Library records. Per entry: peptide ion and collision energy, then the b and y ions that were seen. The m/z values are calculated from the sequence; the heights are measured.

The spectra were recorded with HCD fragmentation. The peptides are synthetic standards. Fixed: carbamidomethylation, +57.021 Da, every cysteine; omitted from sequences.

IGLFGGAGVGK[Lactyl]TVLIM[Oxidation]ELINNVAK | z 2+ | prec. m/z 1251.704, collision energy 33
1) 147.113 : 108 (y_1)
2) 171.113 : 210 (b_2)
3) 218.150 : 279 (y_2)
4) 284.197 : 441 (b_3)
5) 317.218 : 158 (y_3)
6) 431.261 : 362 (y_4)
7) 431.265 : 362 (b_4)
8) 488.287 : 44 (b_5)
9) 545.304 : 999 (y_5)
10) 545.308 : 999 (b_6)
11) 615.348 : 34 (b_13(2+))
12) 616.345 : 271 (b_7)
13) 658.388 : 510 (y_6)
14) 671.890 : 22 (b_14(2+))
15) 673.367 : 153 (b_8)
16) 728.432 : 50 (b_15(2+))
17) 771.472 : 381 (y_7)
18) 772.435 : 142 (b_9)
19) 801.950 : 19 (b_16(2+))
20) 837.479 : 30 (y_14(2+))
21) 900.515 : 297 (y_8)
22) 1029.573 : 111 (b_11)
23) 1047.550 : 425 (y_9)
24) 1130.620 : 61 (b_12)
25) 1160.634 : 313 (y_10)
26) 1229.689 : 112 (b_13)
27) 1273.718 : 396 (y_11)
28) 1342.773 : 101 (b_14)
29) 1372.787 : 172 (y_12)
30) 1455.857 : 55 (b_15)
31) 1473.834 : 284 (y_13)
32) 1673.951 : 59 (y_14)
33) 1730.972 : 281 (y_15)
34) 1830.041 : 35 (y_16)
35) 1887.062 : 78 (y_17)

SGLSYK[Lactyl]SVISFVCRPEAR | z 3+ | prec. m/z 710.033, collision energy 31
1) 145.061 : 50 (b_2)
2) 175.119 : 999 (y_1)
3) 246.156 : 344 (y_2)
4) 258.145 : 469 (b_3)
5) 345.177 : 178 (b_4)
6) 375.199 : 60 (y_3)
7) 398.198 : 210 (b_7(2+))
8) 472.251 : 216 (y_4)
9) 617.822 : 249 (y_10(2+))
10) 621.324 : 128 (b_11(2+))
11) 667.356 : 62 (y_11(2+))
12) 708.356 : 89 (b_6)
13) 710.872 : 65 (y_12(2+))
14) 750.874 : 87 (b_13(2+))
15) 887.452 : 37 (y_7)
16) 894.457 : 49 (b_8)
17) 1021.030 : 169 (y_17(2+))
18) 1034.520 : 187 (y_8)
19) 1234.636 : 36 (y_10)

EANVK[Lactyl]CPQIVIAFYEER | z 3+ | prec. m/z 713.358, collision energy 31
1) 175.119 : 257 (y_1)
2) 201.087 : 62 (b_2)
3) 304.162 : 304 (y_2)
4) 307.661 : 11 (b_5(2+))
5) 315.130 : 261 (b_3)
6) 372.172 : 121 (y_5(2+))
7) 414.198 : 118 (b_4)
8) 433.204 : 215 (y_3)
9) 464.232 : 41 (y_7(2+))
10) 570.308 : 20 (y_9(2+))
11) 596.267 : 509 (y_4)
12) 614.314 : 195 (b_5)
13) 634.338 : 51 (y_10(2+))
14) 662.850 : 51 (b_11(2+))
15) 682.864 : 24 (y_11(2+))
16) 743.336 : 691 (y_5)
17) 762.879 : 14 (y_12(2+))
18) 774.345 : 27 (b_6)
19) 814.373 : 999 (y_6)
20) 853.435 : 18 (b_14(2+))
21) 871.398 : 999 (b_7)
22) 927.457 : 743 (y_7)
23) 1026.526 : 573 (y_8)
24) 1139.609 : 190 (y_9)
25) 1364.721 : 46 (y_11)

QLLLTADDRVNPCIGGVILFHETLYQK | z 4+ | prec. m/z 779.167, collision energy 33
1) 147.113 : 453 (y_1)
2) 242.150 : 999 (b_2)
3) 275.171 : 298 (y_2)
4) 355.234 : 785 (b_3)
5) 438.235 : 285 (y_3)
6) 459.738 : 434 (y_7(2+))
7) 468.318 : 78 (b_4)
8) 533.272 : 195 (y_8(2+))
9) 551.319 : 82 (y_4)
10) 589.814 : 179 (y_9(2+))
11) 625.666 : 69 (y_16(3+))
12) 646.356 : 232 (y_10(2+))
13) 652.366 : 207 (y_5)
14) 695.890 : 51 (y_11(2+))
15) 724.401 : 98 (y_12(2+))
16) 752.912 : 260 (y_13(2+))
17) 778.419 : 51 (b_21(3+))
18) 781.409 : 561 (y_6)
19) 787.079 : 220 (y_20(3+))
20) 809.454 : 103 (y_14(2+))
21) 825.421 : 129 (y_21(3+))
22) 849.100 : 334 (y_22(3+))
23) 882.783 : 514 (y_23(3+))
24) 889.469 : 162 (y_15(2+))
25) 918.468 : 801 (y_7)
26) 920.478 : 324 (y_24(3+))
27) 937.995 : 143 (y_16(2+))
28) 958.172 : 61 (y_25(3+))
29) 1065.536 : 935 (y_8)
30) 1178.620 : 759 (y_9)
31) 1273.147 : 91 (y_22(2+))
32) 1291.704 : 470 (y_10)
33) 1323.671 : 164 (y_23(2+))
34) 1447.794 : 119 (y_12)
35) 1504.816 : 356 (y_13)
36) 1617.900 : 68 (y_14)

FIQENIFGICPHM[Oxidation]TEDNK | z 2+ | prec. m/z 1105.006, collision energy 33
1) 261.156 : 695 (y_2)
2) 261.160 : 695 (b_2)
3) 389.218 : 520 (b_3)
4) 518.261 : 350 (b_4)
5) 606.273 : 399 (y_5)
6) 632.304 : 610 (b_5)
7) 745.388 : 504 (b_6)
8) 753.308 : 356 (y_6)
9) 987.420 : 999 (y_8)

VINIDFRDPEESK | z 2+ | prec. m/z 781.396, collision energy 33
1) 147.113 : 414 (y_1)
2) 213.160 : 528 (b_2)
3) 234.145 : 756 (y_2)
4) 327.203 : 610 (b_3)
5) 363.187 : 128 (y_3)
6) 504.243 : 114 (y_8(2+))
7) 589.283 : 919 (y_5)
8) 675.320 : 334 (y_11(2+))
9) 704.310 : 67 (y_6)
10) 731.862 : 181 (y_12(2+))
11) 860.411 : 145 (y_7)
12) 973.510 : 999 (b_8)
13) 1007.479 : 549 (y_8)
14) 1122.506 : 461 (y_9)
15) 1199.605 : 175 (b_10)
16) 1235.590 : 229 (y_10)
17) 1328.648 : 353 (b_11)
18) 1349.633 : 676 (y_11)
19) 1415.680 : 92 (b_12)

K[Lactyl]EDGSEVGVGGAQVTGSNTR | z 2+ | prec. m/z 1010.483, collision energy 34
1) 175.119 : 117 (y_1)
2) 330.166 : 141 (b_2)
3) 390.210 : 44 (y_3)
4) 445.193 : 152 (b_3)
5) 477.242 : 27 (y_4)
6) 502.214 : 35 (b_4)
7) 534.263 : 133 (y_5)
8) 589.246 : 51 (b_5)
9) 635.311 : 243 (y_6)
10) 718.289 : 49 (b_6)
11) 734.379 : 146 (y_7)
12) 817.357 : 42 (b_7)
13) 862.438 : 150 (y_8)
14) 933.475 : 92 (y_9)
15) 973.447 : 36 (b_9)
16) 990.496 : 161 (y_10)
17) 1047.518 : 999 (y_11)
18) 1146.586 : 163 (y_12)
19) 1203.608 : 899 (y_13)
20) 1302.676 : 322 (y_14)
21) 1431.719 : 130 (y_15)
22) 1575.772 : 101 (y_17)
23) 1690.799 : 81 (y_18)

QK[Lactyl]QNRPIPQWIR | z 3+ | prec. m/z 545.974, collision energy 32
1) 175.119 : 369 (y_1)
2) 229.124 : 82 (b_3(2+))
3) 286.145 : 6 (b_4(2+))
4) 288.203 : 74 (y_2)
5) 329.182 : 110 (b_2)
6) 350.200 : 394 (y_5(2+))
7) 364.196 : 53 (b_5(2+))
8) 412.722 : 21 (b_6(2+))
9) 455.269 : 39 (y_7(2+))
10) 469.264 : 22 (b_7(2+))
11) 474.282 : 193 (y_3)
12) 533.319 : 78 (y_8(2+))
13) 581.820 : 24 (b_9(2+))
14) 590.341 : 248 (y_9(2+))
15) 602.341 : 140 (y_4)
16) 654.370 : 647 (y_10(2+))
17) 699.394 : 999 (y_5)
18) 727.385 : 8 (b_5)
19) 731.402 : 31 (b_11(2+))
20) 754.428 : 175 (y_11(2+))
21) 812.478 : 30 (y_6)
22) 824.437 : 10 (b_6)
23) 909.531 : 168 (y_7)
24) 937.521 : 21 (b_7)
25) 1162.633 : 3 (b_9)